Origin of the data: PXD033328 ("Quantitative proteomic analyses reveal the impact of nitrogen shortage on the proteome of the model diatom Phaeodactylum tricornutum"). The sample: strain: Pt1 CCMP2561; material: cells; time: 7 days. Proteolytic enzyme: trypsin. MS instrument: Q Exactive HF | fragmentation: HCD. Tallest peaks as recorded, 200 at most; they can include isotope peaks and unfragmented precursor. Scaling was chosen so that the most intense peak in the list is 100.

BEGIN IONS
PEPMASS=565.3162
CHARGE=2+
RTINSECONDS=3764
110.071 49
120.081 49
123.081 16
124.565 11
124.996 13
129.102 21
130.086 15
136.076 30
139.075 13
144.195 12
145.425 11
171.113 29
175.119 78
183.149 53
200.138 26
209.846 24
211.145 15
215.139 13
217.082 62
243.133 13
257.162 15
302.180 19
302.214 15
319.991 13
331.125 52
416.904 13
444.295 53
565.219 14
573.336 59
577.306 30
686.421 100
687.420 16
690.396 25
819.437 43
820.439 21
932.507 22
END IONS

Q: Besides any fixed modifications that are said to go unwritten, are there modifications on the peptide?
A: No modifications to list.

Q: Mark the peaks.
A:
| m/z | ion |
|---|---|
| 175.119 | y1 +R |
| 444.295 | y4 +GIV |
| 573.336 | y5 +E |
| 686.421 | y6 +I |
| 217.082 | b2 +TD |
| 331.125 | b3 +N |
| 257.162 | y2-NH3 |
| 171.113 | GI internal |
| 215.139 | IE-CO internal |
| 243.133 | IE internal |
| 687.420 | y6 M+1 |

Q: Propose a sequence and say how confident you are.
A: TDNIIEGIVR (0.99)